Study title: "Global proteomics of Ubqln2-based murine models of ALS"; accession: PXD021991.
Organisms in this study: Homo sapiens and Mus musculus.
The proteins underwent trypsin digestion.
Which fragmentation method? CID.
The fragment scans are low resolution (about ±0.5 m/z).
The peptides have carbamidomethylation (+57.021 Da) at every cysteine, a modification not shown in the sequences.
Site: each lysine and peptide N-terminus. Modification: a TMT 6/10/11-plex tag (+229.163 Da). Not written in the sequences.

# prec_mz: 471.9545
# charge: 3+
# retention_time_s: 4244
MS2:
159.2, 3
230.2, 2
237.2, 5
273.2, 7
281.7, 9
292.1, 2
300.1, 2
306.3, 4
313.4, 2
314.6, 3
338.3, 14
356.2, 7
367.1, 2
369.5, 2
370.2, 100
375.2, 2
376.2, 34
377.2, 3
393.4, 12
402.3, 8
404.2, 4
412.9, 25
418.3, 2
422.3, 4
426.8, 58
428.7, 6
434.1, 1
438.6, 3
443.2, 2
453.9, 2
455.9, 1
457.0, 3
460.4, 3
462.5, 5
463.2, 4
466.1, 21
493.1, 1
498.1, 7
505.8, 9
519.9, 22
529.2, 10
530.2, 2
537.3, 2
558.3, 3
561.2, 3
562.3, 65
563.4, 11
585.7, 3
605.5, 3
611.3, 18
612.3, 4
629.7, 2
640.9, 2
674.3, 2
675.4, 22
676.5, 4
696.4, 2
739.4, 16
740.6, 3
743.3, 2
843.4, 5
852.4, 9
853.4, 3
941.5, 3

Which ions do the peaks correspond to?
  376.2 y1 +K
  562.3 y2 +W
  281.7 y2++
  675.4 y3 +I
  338.3 y3++
  402.3 y4++ +Q
  367.1 b1 +H
  498.1 b2 +M
  611.3 b3 +L
  739.4 b4 +Q
  370.2 b4++
  852.4 b5 +I
  426.8 b5++
  519.9 b6++ +W
  466.1 precursor-H2O+++
  377.2 y1 M+1
  563.4 y2 M+1
  612.3 b3 M+1
  676.5 y3 M+1
  740.6 b4 M+1
  853.4 b5 M+1

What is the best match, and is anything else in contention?
HMLQIWK
Match probability: 99%
Lower-ranked matches: none

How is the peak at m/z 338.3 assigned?
Ion: y3++. m/z: 338.3. Corresponds to the last 3 residues (IWK), charge 2+.

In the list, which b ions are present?
b1, b2, b3, b4, b5 and b6.

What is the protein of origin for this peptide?
Tetratricopeptide repeat protein 7B (TTC7B, Q86TV6, Homo sapiens), residues 608 to 614 (other genes whose proteins hold it: 1).